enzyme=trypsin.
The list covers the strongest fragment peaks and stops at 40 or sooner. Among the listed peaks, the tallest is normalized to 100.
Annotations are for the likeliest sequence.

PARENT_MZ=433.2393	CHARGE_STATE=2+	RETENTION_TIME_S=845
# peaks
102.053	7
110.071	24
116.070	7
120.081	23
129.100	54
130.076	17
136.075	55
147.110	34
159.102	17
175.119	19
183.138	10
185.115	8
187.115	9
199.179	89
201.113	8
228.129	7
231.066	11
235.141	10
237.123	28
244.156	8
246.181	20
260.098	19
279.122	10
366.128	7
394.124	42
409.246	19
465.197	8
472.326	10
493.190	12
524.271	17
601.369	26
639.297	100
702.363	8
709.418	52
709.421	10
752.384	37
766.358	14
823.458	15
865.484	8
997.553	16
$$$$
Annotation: 136.075 = Y immonium, 175.119 = y1+, 237.123 = a2+, 465.197 = b4+, 472.326 = y4+, 601.369 = y5+, 865.484 = parent+
Possible peptides:
* TYEAIIR, 0.80
* LLDYDVK, 0.15
The evidence is split between these peptides.